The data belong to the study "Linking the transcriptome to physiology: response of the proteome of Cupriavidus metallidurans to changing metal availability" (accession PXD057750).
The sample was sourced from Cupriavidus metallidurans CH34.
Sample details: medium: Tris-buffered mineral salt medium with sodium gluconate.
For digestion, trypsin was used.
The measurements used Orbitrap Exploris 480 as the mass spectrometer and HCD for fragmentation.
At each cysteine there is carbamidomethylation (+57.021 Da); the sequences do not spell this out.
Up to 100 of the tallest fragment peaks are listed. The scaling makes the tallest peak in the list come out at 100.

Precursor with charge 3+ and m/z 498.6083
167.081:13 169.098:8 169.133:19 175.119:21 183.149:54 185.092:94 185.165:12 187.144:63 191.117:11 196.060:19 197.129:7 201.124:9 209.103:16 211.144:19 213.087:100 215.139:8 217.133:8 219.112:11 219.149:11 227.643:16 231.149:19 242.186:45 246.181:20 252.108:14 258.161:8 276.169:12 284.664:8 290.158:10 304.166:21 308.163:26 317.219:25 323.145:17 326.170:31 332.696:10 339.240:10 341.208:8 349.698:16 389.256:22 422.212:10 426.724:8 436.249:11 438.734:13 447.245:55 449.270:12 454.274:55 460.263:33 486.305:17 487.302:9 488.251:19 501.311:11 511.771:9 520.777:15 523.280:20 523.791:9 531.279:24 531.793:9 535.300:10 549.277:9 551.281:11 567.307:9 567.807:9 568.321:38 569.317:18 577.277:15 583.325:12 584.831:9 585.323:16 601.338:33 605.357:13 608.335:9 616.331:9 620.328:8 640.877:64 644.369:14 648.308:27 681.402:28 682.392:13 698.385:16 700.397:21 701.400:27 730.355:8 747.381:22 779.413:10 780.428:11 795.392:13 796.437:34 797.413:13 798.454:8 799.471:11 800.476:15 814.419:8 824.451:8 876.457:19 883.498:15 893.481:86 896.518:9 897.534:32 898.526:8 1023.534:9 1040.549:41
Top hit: DPLKFPDLNHAVK
Confidence: very high, 99%
Mods: none
Molecular formula: C69H108N18O19
Precursor error: -0.5 ppm
Intensity explained: 57%
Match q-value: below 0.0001
From protein: catalase (katA, Q1LBL8)
Residues: 134-146
Neutral mass: 1492.803 Da
Assignments: 183.149 int. PL-CO; 185.092 a2; 209.103 int. HA; 211.144 int. PL; 213.087 b2; 227.643 y4(2+); 242.186 int. LK; 246.181 y2; 252.108 int. NH; 276.169 int. KF; 284.664 y5(2+); 308.163 b3-H2O; 317.219 y3; 323.145 int. NHA; 326.170 b3; 332.696 y6-NH3(2+); 339.240 int. PLK; 341.208 y6(2+); 349.698 b6(2+); 389.256 int. LKF; 436.249 b4-H2O; 438.734 y8-NH3(2+); 447.245 y8(2+); 454.274 b4; 486.305 int. PLKF; 488.251 int. KFPD; 511.771 b9-H2O(2+); 520.777 b9(2+); 568.321 y5; 577.277 int. PDLNH; 583.325 b5-H2O; 584.831 y10(2+); 601.338 b5; 648.308 int. PDLNHA; 681.402 y6; 698.385 b6; 779.413 y7-NH3; 795.392 b7-H2O; 796.437 y7; 876.457 y8-NH3; 893.481 y8; 1023.534 b9-NH3; 1040.549 b9